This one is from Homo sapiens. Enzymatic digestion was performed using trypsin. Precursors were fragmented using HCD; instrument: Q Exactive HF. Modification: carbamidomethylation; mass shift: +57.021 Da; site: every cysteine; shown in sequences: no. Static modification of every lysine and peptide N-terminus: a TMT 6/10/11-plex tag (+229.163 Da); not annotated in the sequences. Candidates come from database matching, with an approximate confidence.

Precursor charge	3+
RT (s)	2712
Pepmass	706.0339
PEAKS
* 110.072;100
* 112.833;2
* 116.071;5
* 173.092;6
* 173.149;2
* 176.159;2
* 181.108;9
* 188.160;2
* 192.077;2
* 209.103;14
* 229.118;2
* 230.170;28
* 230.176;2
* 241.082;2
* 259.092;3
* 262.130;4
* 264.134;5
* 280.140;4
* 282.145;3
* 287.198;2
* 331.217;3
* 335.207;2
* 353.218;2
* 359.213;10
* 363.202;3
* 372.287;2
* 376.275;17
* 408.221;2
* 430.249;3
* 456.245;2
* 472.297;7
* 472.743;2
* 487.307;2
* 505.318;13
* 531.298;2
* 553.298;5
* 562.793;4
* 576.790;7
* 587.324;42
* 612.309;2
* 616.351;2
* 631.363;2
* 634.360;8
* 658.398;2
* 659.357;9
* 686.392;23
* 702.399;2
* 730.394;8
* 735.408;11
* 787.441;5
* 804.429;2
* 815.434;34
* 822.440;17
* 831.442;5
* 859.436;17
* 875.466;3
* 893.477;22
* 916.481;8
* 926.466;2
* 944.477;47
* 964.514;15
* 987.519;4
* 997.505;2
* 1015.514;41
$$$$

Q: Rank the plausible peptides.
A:
* ELDVEEAHAASTEEK (prob. 0.99)

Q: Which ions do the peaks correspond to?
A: {"110.07": "immonium H", "181.11": "int(AH-28)", "209.10": "int(AH)", "229.12": "int(LD)", "230.17": "intact tag", "241.08": "int(EE-18)", "259.09": "int(EE)", "280.14": "int(AHA)", "331.22": "a1", "359.21": "b1", "376.28": "y1", "472.30": "b2", "487.31": "y2-18", "505.32": "y2", "576.79": "b8^2", "587.32": "b3", "612.31": "b9^2", "616.35": "y3-18", "634.36": "y3", "658.40": "a4", "686.39": "b4", "735.41": "y4", "787.44": "a5", "804.43": "y5-18", "815.43": "b5", "822.44": "y5", "875.47": "y6-18", "893.48": "y6", "916.48": "a6", "926.47": "b6-18", "944.48": "b6", "964.51": "y7", "987.52": "a7", "997.51": "b7-18", "1015.51": "b7"}

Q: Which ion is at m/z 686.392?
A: The ion at m/z 686.392 is b4, corresponding to the first 4 residues (ELDV), charge 1+.